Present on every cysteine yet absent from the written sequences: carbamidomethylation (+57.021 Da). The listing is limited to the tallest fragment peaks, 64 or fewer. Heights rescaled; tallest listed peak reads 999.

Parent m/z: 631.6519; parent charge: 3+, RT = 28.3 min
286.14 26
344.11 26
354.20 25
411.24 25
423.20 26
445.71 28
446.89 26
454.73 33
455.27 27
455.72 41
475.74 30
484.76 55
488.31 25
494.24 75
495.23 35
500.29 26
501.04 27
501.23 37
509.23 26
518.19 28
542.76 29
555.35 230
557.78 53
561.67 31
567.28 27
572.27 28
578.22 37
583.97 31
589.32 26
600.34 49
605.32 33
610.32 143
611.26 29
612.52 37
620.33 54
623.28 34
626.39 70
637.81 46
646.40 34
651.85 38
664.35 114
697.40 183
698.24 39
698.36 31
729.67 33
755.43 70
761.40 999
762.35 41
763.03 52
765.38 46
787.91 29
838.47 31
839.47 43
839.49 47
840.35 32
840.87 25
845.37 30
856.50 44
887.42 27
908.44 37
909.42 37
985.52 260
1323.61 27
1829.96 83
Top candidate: KEIAIAETEM[Oxidation]PGLM[Oxidation]ATR
P(correct): 90%
Monoisotopic mass: 1891.9383 Da | Error: -2.4 ppm | Share of listed intensity explained: 61% | Organism: Caulobacter vibrioides
Ions assigned: 354.20 b3-NH3; 445.71 y8-H2O²⁺; 454.73 y8²⁺; 494.24 y4; 555.35 b5; 557.78 b10-H2O²⁺; 589.32 y5-H2O; 610.32 p-CH4SO³⁺; 626.39 b6; 664.35 y6; 697.40 y7-CH4SO; 755.43 b7; 761.40 y7; 765.38 b14-NH3²⁺; 838.47 b8-H2O; 839.47 b8-NH3; 908.44 y8; 985.52 b9

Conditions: Sample source (organism): Caulobacter vibrioides NA1000. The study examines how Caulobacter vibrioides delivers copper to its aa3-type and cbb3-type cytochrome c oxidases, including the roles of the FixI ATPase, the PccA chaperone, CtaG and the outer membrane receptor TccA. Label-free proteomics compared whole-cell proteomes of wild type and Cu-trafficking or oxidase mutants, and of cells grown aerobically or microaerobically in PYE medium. The proteins had been digested by trypsin. The mass spectrometer used for acquisition was timsTOF Pro.